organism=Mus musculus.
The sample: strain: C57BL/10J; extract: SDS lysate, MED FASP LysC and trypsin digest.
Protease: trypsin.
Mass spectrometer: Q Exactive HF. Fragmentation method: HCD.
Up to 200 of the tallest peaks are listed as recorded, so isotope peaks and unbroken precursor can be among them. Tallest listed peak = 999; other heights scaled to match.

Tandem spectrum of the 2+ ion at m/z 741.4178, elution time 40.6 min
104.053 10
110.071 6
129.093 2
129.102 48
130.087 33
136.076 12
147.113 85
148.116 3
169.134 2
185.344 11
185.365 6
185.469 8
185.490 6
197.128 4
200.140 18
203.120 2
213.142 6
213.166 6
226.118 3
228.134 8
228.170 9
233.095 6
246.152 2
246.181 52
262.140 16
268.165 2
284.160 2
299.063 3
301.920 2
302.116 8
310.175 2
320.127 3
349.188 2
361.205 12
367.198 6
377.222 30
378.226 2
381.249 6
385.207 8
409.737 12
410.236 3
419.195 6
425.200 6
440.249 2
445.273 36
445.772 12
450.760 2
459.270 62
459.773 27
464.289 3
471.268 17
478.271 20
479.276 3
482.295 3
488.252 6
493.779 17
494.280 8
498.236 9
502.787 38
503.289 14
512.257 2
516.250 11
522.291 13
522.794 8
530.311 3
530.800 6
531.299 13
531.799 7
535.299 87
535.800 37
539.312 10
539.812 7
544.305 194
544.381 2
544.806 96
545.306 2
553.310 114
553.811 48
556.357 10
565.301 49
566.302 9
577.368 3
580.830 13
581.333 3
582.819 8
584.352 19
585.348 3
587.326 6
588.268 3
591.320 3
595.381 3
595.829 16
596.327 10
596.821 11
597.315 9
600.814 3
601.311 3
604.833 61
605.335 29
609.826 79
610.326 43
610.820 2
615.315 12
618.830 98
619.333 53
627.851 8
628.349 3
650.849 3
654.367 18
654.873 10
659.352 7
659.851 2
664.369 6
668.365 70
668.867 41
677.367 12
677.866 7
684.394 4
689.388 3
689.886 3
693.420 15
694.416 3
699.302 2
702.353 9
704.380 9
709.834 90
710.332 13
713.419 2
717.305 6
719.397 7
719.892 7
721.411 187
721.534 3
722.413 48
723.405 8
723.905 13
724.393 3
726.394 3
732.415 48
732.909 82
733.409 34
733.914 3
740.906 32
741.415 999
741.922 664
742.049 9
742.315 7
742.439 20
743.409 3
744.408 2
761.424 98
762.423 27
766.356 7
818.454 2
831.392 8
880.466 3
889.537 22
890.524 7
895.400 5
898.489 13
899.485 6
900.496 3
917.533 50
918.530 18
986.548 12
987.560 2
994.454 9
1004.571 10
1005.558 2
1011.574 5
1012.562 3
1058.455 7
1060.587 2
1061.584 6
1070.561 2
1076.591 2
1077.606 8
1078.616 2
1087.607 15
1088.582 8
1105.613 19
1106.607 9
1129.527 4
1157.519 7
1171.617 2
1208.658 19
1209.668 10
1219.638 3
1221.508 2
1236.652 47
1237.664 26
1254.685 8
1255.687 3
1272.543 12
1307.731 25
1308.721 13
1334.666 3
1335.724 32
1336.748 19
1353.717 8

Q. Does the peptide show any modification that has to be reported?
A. No modifications to list.

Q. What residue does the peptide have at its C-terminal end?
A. The residue is lysine (K).

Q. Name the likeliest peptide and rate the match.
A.
1. NLSRIHPVSTMVK - 0.99

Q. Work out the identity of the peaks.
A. 104.053 (imm. M), 110.071 (imm. H), 129.102 (y1-H2O), 130.087 (y1-NH3), 147.113 (y1), 148.116 (y1 13C), 169.134 (internal PV-CO), 197.128 (internal PV), 200.140 (a2), 228.134 (b2), 228.170 (y2-H2O), 233.095 (internal TM), 246.181 (y2), 284.160 (internal PVS), 302.116 (internal STM-H2O), 320.127 (internal STM), 361.205 (b6^2+), 377.222 (y3), 378.226 (y3 13C), 385.207 (internal PVST), 409.737 (b7^2+), 410.236 (b7^2+ 13C), 419.195 (internal VSTM), 450.760 (b8-NH3^2+), 459.270 (b8^2+), 459.773 (b8^2+ 13C), 471.268 (b4), 478.271 (y4), 479.276 (y4 13C), 493.779 (b9-H2O^2+), 494.280 (b9-H2O^2+ 13C), 502.787 (b9^2+), 503.289 (b9^2+ 13C), 516.250 (internal PVSTM), 544.305 (b10-H2O^2+), 544.806 (b10-H2O^2+ 13C), 545.306 (b10-H2O^2+ 13C2), 553.310 (b10^2+), 553.811 (b10^2+ 13C), 556.357 (a5), 565.301 (y5), 566.302 (y5 13C), 584.352 (b5), 609.826 (b11-H2O^2+), 610.326 (b11-H2O^2+ 13C), 615.315 (internal PVSTMV), 618.830 (b11^2+), 619.333 (b11^2+ 13C), 627.851 (y11^2+), 628.349 (y11^2+ 13C), 664.369 (y6), 668.365 (b12^2+), 668.867 (b12^2+ 13C), 684.394 (y12^2+), 693.420 (a6), 704.380 (b6-NH3), 721.411 (b6), 722.413 (b6 13C), 732.415 (precursor-H2O^2+), 732.909 (precursor-NH3^2+), 733.409 (precursor-NH3^2+ 13C), 733.914 (precursor-NH3^2+ 13C2), 741.415 (precursor^2+), 741.922 (precursor^2+ 13C), 743.409 (y7-H2O), 744.408 (y7-H2O 13C), 761.424 (y7), 762.423 (y7 13C), 880.466 (y8-H2O), 889.537 (a8), 898.489 (y8), 899.485 (y8 13C), 917.533 (b8), 918.530 (b8 13C), 986.548 (b9-H2O), 987.560 (b9-H2O 13C), 1004.571 (b9), 1011.574 (y9), 1087.607 (b10-H2O), 1088.582 (b10-NH3), 1105.613 (b10), 1106.607 (b10 13C), 1208.658 (a11), 1209.668 (a11 13C), 1219.638 (b11-NH3), 1236.652 (b11), 1237.664 (b11 13C), 1307.731 (a12), 1335.724 (b12)

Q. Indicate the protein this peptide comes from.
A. L-lactate dehydrogenase B chain (Ldhb, P16125), residues 267 to 279.

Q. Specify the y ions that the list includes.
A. y1, y2, y3, y4, y5, y6, y7, y8, y9, y11 and y12.

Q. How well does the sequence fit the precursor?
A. m/z calculated: 741.4165. Resulting error: +1.8 ppm.

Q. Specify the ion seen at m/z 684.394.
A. The peak at m/z 684.394 belongs to y12^2+, i.e. the last 12 residues (LSRIHPVSTMVK), charge 2+.